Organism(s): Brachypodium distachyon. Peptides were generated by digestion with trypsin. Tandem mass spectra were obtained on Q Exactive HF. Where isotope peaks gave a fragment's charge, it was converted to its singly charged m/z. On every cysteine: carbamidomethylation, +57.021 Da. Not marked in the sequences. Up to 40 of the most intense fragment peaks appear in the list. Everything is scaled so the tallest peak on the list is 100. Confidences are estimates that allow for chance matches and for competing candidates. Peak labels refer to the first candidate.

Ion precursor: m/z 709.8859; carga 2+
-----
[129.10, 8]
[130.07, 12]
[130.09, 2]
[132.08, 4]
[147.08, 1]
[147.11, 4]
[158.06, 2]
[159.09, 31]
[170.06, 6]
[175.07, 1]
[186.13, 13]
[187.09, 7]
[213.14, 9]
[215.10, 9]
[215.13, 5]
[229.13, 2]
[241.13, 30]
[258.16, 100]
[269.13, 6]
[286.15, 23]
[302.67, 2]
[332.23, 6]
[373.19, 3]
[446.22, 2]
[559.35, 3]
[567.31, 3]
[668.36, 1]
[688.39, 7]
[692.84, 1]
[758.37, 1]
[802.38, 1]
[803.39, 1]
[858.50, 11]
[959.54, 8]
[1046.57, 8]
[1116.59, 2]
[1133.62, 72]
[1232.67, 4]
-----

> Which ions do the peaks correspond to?
147.11 -> y1+ | 332.23 -> y3+ | 559.35 -> y5+ | 688.39 -> y6+ | 858.50 -> y8+ | 959.54 -> y9+ | 1046.57 -> y10+ | 1133.62 -> y11+ | 567.31 -> y11++ | 1232.67 -> y12+ | 286.15 -> b2+ | 373.19 -> b3+ | 129.10 -> y1-H2O+ | 130.09 -> y1-NH3+ | 1116.59 -> y11-NH3+ | 258.16 -> a2+ | 147.08 -> internal SS-CO | 175.07 -> internal SS | 159.09 -> immonium W

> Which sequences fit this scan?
{"WVSSTGIENIGKK": "99%"}